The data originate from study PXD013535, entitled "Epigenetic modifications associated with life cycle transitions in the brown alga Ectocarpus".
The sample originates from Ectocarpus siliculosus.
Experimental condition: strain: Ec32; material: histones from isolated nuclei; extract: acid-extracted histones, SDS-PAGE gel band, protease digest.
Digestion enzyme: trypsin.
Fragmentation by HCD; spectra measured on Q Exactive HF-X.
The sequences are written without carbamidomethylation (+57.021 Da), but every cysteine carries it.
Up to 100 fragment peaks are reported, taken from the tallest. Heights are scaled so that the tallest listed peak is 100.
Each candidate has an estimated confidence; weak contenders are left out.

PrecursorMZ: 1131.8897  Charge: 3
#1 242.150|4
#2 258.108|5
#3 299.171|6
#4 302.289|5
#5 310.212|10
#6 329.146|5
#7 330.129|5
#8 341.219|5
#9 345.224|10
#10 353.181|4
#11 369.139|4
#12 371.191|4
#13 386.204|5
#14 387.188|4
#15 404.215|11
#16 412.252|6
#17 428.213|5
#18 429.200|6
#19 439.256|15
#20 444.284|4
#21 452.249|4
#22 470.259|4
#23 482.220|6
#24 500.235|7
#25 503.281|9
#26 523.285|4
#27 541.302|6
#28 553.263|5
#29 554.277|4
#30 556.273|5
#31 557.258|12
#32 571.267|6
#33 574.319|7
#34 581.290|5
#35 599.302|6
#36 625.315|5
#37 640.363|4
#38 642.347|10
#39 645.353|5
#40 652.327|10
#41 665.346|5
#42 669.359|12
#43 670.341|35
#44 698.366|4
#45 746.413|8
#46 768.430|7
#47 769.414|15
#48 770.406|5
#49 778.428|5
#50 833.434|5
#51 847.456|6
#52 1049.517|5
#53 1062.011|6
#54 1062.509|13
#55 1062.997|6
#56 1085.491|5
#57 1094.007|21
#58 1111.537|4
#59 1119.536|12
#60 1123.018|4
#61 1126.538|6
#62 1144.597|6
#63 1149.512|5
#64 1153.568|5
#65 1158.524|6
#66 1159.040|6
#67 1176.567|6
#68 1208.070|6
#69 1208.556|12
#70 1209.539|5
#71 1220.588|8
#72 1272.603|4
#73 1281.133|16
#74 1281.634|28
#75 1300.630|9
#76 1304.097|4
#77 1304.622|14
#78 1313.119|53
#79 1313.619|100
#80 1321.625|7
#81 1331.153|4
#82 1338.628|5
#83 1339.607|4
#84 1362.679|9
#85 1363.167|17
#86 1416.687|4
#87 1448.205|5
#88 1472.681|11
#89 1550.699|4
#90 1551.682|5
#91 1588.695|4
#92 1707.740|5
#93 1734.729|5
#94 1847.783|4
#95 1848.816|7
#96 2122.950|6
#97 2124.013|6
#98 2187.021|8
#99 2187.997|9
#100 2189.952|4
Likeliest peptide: AVQ(+0.98)EAGLVPIVEPEILM(+15.99)DGDHNMATTAAVQEK
Est. probability: 35%
Observed mass: 3392.647 Da
Peaks accounted for:
242.150  AGL internal
258.108  EAG internal
299.171  AVQ internal
310.212  LVP internal
330.129  Q(+0.98)EA internal
341.219  AGLV internal
371.191  EAGL internal
386.204  y3-H2O
387.188  y3-NH3
404.215  y3
428.213  AVQE internal
429.200  b4
439.256  PIVE internal
482.220  b5-H2O
500.235  b5
503.281  y4
557.258  b6
574.319  y5
642.347  a7
645.353  y6
652.327  b7-H2O
665.346  PIVEPE internal
670.341  b7
746.413  y7
769.414  b8
847.456  y8
1049.517  y10
1062.011  y20-CH4SO(2+)
1062.509  y20-CH4SO(2+)+i
1085.491  y20-NH3(2+)
1094.007  y20(2+)
1149.512  y21-H2O(2+)
1158.524  y21(2+)
1208.070  y22(2+)
1281.133  y24-CH4SO(2+)
1281.634  y24-CH4SO(2+)+i
1300.630  y12
1304.622  y24-NH3(2+)
1313.119  y24(2+)
1313.619  y24(2+)+i
1362.679  y25(2+)
1472.681  y14
1734.729  y16
2187.021  y20